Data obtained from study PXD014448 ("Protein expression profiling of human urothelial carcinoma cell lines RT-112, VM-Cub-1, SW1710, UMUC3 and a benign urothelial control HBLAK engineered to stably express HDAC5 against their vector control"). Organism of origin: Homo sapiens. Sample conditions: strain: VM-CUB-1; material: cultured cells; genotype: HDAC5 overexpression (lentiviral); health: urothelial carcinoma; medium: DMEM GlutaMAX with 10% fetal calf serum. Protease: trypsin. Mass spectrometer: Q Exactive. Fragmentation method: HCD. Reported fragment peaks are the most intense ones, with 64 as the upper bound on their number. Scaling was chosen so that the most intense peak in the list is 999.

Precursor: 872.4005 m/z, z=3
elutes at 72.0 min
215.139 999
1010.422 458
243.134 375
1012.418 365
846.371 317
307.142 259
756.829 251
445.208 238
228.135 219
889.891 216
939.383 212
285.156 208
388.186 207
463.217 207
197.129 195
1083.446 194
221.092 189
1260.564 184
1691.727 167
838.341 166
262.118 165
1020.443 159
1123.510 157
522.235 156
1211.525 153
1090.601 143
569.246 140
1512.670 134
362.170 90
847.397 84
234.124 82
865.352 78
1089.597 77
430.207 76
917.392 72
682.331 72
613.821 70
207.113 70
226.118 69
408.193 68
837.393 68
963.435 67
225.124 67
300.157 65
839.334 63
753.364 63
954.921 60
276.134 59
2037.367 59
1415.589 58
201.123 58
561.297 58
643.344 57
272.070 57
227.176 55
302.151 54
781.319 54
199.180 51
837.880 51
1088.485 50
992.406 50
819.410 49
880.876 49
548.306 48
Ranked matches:
- EIYGINFSPNGYHIATGSGDNTC[Carbamidomethyl]K: almost certain
PTMs: carbamidomethylation on C23
Theoretical neutral mass: 2614.1758 Da
Error: +1.5 ppm
Backbone bonds with an ion: 15 of 23
Protein: U4/U6 small nuclear ribonucleoprotein Prp4 (PRPF4, O43172)
Residues: 409-432
Stretches of unproven order: E1-I2, Y3-G4, P9-Y12, S18-D20, C23-K24
Explained peaks:
215.139 a2
221.092 int. YG
225.124 b2-H2O
228.135 int. IN
234.124 int. NF-CO
243.134 b2
262.118 int. NF
285.156 int. GIN
307.142 y2
388.186 b3-H2O
408.193 y3
445.208 b4-H2O
463.217 b4
522.235 y4
569.246 int. PNGYH
682.331 int. PNGYHI
781.319 y7
819.410 b7-H2O
838.341 y8
846.371 y16(2+)
880.876 y17-H2O(2+)
889.891 y17(2+)
939.383 y9
954.921 y18-NH3(2+)
963.435 y18(2+)
992.406 y10-H2O
1010.422 y10
1020.443 y19(2+)
1123.510 y11
1260.564 y12
1691.727 y16